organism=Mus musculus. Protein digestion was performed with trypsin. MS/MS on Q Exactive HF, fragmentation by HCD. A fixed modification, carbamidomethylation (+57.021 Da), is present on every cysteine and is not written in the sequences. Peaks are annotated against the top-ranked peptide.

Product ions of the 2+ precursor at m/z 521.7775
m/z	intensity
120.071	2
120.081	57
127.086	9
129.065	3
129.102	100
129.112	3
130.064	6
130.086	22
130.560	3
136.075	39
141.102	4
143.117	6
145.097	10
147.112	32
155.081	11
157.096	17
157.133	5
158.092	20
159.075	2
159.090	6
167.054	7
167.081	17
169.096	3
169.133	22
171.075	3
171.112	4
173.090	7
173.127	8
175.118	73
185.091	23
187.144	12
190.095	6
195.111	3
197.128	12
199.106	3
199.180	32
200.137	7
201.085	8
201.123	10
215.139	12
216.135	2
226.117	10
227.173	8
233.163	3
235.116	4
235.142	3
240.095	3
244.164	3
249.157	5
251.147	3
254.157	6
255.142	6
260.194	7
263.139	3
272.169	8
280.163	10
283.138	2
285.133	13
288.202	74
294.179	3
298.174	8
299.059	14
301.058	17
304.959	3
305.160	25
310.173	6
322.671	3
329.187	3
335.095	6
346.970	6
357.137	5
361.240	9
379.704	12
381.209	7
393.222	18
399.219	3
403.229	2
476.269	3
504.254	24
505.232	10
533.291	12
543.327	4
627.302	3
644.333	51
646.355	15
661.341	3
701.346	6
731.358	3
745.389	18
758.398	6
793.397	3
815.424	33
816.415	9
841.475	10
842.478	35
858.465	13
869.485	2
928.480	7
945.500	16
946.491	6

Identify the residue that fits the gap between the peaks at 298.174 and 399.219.
Observed 101.045, residue mass 101.048, matched to threonine (T).

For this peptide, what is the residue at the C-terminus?
R (arginine).

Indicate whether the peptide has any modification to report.
No, there is none to report.

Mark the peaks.
  175.118 y1
  288.202 y2
  403.229 y3
  644.333 y6
  322.671 y6^2+
  745.389 y7
  858.465 y8
  945.500 y9
  185.091 b2
  298.174 b3
  399.219 b4
  158.092 y1-NH3
  627.302 y6-NH3
  928.480 y9-NH3
  167.081 b2-H2O
  280.163 b3-H2O
  381.209 b4-H2O
  157.096 a2
  357.137 internal-PSGD
  129.112 Imm-R

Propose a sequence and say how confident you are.
PSLTPSGDLR - 0.99

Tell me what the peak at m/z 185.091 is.
mz=185.091; ion=b2; description=the first 2 residues (PS), charge 1+

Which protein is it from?
Nuclear pore complex protein Nup153 (Nup153, E9Q3G8), residues 386 to 395.

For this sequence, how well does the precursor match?
Calculated m/z 521.7800 implies an error of -4.8 ppm.

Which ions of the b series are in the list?
b2, b3 and b4.